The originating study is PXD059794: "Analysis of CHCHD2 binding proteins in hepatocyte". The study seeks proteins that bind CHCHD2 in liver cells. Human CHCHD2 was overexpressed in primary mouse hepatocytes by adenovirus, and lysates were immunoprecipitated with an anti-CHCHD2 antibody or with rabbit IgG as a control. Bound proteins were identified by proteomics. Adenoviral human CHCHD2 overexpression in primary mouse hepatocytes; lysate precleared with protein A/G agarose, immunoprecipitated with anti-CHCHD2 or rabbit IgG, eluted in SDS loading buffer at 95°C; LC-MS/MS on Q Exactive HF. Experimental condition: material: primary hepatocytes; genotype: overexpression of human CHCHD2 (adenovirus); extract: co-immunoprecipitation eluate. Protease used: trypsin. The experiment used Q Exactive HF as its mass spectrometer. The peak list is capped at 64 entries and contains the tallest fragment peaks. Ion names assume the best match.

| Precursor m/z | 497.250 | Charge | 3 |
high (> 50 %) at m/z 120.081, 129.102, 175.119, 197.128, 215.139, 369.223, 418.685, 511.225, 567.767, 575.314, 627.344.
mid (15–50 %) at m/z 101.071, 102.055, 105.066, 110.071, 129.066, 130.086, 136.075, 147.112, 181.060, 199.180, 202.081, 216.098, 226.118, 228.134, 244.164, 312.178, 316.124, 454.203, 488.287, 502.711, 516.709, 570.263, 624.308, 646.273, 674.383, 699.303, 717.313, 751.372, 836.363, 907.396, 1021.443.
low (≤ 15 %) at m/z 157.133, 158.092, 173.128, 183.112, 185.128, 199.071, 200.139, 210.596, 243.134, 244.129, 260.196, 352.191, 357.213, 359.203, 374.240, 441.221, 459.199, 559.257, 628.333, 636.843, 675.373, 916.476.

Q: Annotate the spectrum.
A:
175.119,y1+
312.178,y2+
441.221,y3+
570.263,y4+
699.303,y5+
836.363,y6+
418.685,y6++
907.396,y7+
454.203,y7++
1021.443,y8+
511.225,y8++
567.767,y9++
624.308,y10++
243.134,b2+
158.092,y1-NH3+
502.711,y8-NH3++
559.257,y9-NH3++
102.055,a1+
215.139,a2+
110.071,imm H

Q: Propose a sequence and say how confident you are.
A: EIILNAHEEEHR [99%]

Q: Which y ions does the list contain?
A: y1, y2, y3, y4, y5, y6, y7, y8, y9 and y10.

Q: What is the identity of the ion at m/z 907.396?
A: m/z 907.396: y7+, the last 7 residues (AHEEEHR), charge 1+.